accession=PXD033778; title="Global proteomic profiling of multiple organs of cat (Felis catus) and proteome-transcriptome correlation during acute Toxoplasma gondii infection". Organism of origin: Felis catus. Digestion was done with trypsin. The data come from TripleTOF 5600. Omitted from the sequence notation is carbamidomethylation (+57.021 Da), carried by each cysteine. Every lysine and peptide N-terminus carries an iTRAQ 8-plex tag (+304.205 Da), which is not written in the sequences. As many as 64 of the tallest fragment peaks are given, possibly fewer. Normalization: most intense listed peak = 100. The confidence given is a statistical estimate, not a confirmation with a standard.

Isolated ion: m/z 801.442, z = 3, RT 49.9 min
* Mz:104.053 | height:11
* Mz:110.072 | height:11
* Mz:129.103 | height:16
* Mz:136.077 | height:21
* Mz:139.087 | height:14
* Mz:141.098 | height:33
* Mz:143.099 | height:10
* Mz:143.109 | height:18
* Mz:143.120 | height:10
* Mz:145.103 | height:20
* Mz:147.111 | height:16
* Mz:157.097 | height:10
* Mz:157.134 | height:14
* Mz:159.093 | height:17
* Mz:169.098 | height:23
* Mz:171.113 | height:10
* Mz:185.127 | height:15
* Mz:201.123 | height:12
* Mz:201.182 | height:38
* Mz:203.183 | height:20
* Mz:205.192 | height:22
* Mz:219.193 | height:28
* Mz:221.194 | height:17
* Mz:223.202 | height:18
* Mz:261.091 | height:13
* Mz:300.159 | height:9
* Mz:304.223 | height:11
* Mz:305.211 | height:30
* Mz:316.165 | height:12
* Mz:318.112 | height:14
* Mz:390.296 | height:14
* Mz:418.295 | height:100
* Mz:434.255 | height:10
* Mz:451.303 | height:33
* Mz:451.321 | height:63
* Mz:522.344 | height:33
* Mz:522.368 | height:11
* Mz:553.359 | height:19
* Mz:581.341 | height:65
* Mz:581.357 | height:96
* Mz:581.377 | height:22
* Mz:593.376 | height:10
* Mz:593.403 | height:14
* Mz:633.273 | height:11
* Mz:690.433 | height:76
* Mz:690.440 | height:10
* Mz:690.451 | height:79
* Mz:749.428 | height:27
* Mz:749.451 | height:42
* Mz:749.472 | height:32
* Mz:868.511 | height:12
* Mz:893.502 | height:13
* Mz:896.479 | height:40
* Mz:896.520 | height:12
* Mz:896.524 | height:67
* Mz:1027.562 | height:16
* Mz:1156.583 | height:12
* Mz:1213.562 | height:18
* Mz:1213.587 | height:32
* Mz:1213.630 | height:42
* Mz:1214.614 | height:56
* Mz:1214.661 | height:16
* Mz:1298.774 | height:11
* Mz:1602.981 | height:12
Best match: LYPAFMEGIALSDPAAK
Estimated confidence: 0.99
Modifications: only the fixed ones
Molecular formula: C97[13C]14H176N24[15N]2O30S
Bonds covered: 10 of 16
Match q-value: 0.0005
Species: Felis catus
Observed mass: 2401.304 Da
Residues whose order the peaks leave open: P3-A4, I9-D13
Peak annotations:
- imm M, 104.053
- imm Y, 136.077
- whole tag, 305.211
- internal PAF, 316.165
- internal MEG, 318.112
- a1, 390.296
- b1, 418.295
- y1, 451.321
- a2, 553.359
- b2, 581.357
- y3, 593.403
- internal PAFMEG, 633.273
- y4, 690.440
- b4, 749.451
- b5, 896.520
- b6, 1027.562
- b7, 1156.583
- b8, 1213.630